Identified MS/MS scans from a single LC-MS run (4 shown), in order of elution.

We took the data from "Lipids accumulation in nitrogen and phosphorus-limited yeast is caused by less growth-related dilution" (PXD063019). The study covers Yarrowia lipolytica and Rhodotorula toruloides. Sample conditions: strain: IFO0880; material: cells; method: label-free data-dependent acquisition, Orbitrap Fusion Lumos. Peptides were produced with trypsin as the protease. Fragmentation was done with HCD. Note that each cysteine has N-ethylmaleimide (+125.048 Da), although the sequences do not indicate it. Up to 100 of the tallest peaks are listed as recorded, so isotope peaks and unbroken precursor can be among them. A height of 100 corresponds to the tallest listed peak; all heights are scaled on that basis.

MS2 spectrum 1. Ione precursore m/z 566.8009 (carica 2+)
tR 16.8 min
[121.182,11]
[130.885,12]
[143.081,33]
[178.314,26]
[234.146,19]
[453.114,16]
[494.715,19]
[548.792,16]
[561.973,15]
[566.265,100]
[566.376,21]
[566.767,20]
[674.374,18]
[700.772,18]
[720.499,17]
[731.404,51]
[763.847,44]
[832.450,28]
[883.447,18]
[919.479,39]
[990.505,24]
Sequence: AAASTGAAQAVSK
ID confidence: very high
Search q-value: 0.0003
Ions assigned: y8 = 731.404, y10 = 919.479, b2 = 143.081, y9 = 832.450, y11 = 990.505, y2 = 234.146, y7 = 674.374

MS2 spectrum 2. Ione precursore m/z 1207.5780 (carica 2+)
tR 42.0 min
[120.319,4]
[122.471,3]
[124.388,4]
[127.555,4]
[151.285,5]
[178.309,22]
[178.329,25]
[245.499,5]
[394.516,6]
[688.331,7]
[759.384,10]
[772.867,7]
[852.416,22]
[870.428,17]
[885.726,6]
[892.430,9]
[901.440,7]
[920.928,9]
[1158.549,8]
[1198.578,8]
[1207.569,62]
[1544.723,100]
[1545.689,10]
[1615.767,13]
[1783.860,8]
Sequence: GQTSLSGPAAPSTTGEAAAAAEGQGAR
ID confidence: high
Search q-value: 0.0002
Ions assigned: y17 = 1544.723, b10-18 = 852.416, b10 = 870.428, y18 = 1615.767, y8 = 759.384, y20(2+) = 892.430, y21(2+) = 920.928, y20 = 1783.860, y13 = 1158.549, precursor-18(2+) = 1198.578, y10 = 901.440, y17(2+) = 772.867, y7 = 688.331

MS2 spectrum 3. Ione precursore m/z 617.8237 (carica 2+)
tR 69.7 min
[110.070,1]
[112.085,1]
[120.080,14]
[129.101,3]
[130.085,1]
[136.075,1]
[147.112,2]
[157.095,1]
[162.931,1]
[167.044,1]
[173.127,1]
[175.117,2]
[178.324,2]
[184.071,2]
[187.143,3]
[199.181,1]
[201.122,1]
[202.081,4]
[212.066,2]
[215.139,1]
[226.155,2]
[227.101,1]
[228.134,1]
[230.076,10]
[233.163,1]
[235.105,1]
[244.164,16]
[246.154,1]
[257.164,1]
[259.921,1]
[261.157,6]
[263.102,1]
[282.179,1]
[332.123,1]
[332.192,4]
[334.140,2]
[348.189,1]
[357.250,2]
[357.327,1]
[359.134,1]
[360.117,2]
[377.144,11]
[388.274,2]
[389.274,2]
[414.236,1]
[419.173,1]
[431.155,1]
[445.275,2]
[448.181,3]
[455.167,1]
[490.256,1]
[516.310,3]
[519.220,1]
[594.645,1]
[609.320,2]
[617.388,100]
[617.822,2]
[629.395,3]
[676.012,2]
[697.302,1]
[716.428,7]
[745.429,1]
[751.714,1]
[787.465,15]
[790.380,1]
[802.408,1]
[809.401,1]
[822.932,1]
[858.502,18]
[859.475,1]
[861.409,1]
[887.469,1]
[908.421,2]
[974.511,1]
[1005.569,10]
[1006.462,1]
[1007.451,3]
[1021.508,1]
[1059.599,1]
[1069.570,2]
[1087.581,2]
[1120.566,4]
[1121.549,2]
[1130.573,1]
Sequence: NDFAASLAIANK
ID confidence: very high
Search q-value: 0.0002
Ions assigned: y9 = 858.502, y8 = 787.465, imm. F = 120.080, b3 = 377.144, b2 = 230.076, y10 = 1005.569, y7 = 716.428, y2 = 261.157, y3 = 332.192, a2 = 202.081, y5 = 516.310, y6 = 629.395, b4 = 448.181, y1-18 = 129.101, y4 = 445.275, b2-18 = 212.066, b3-17 = 360.117, internal-DFA = 334.140, precursor(2+) = 617.822, y1 = 147.112, internal-SL-28 = 173.127, b5 = 519.220, internal-SL = 201.122, b4-17 = 431.155, b3-18 = 359.134, internal-DF = 263.102, internal-DF-28 = 235.105, y1-17 = 130.085

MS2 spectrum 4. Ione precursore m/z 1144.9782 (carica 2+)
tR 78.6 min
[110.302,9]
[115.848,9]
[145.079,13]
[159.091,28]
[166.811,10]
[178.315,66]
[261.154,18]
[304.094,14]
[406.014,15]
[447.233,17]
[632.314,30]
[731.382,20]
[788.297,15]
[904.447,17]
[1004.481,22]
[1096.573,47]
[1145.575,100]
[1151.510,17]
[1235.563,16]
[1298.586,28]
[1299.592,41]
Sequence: ESWTEDGWFM[+15.9949]TGDVGQWNK
ID confidence: high
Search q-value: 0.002
Ions assigned: y11 13C = 1299.592, y5 = 632.314, y11 = 1298.586, imm. W = 159.091, y9 = 1004.481, y6 = 731.382, y2 = 261.154, y3 = 447.233, y10 = 1151.510